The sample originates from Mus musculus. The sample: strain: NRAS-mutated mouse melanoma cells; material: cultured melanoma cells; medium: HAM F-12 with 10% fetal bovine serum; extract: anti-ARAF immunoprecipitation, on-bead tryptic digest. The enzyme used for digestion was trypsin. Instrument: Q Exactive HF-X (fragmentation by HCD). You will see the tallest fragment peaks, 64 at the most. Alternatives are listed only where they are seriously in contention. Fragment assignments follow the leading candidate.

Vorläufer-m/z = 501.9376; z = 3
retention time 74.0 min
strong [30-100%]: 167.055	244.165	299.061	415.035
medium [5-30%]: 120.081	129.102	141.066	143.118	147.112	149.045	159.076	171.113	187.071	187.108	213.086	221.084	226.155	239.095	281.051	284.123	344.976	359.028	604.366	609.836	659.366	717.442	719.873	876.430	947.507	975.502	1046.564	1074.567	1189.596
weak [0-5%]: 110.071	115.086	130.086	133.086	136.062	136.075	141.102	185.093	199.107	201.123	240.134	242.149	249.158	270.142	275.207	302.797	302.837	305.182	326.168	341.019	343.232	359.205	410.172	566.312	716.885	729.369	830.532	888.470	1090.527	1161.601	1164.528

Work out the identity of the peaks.
147.112 y1 +K, 244.165 y2 +P, 343.232 y3 +V, 566.312 y9(2+), 609.836 y10(2+) +S, 659.366 y11(2+) +V, 716.885 y12(2+) +D, 187.071 b2 +AD, 129.102 y1-H2O, 130.086 y1-NH3, 226.155 y2-H2O, 159.076 a2, 120.081 immonium F

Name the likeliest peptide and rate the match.
ADVSAWRDLFVPK (near certain)

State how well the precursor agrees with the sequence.
Error in ppm: +1.9 (calculated m/z 501.9367).

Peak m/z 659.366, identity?
The ion y11(2+) gives the peak at m/z 659.366; it corresponds to the last 11 residues (VSAWRDLFVPK), charge 2+.

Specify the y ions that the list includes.
y1, y2, y3, y9, y10, y11 and y12.